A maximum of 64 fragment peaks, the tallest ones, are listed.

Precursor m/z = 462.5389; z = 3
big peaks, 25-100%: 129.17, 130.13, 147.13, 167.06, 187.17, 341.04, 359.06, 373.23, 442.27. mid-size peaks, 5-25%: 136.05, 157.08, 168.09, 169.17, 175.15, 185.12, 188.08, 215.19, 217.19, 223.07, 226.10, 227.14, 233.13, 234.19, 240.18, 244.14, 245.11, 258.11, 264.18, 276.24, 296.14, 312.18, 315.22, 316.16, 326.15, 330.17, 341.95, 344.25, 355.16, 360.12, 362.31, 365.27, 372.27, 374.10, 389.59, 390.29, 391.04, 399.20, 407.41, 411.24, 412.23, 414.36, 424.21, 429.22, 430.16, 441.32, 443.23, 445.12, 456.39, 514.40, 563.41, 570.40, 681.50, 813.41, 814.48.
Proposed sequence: EMTLDQKS[Phospho]PEK
ID confidence: highly likely, 95%
Calculated mass: 1384.5945 Da
Backbone bonds with an ion: 5 of 10
Protein match: Microtubule-associated protein 1A (Map1a, Q9QYR6)
Location: 1573-1583
Organism: Mus musculus
Neutral mass: 1384.595 Da
Annotated peaks: y3^2+ (187.17), y1-18 (129.17), y4-98 (442.27), y1 (147.13), y3 (373.23), a2 (233.13), precursor-98^3+ (430.16), y7^2+ (456.39), y9^2+ (563.41), y4-98 isotope (443.23), y2 (276.24)

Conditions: The sample was obtained from Mus musculus. Measured on Orbitrap Fusion Lumos. The fragment scans are low resolution (about ±0.5 m/z).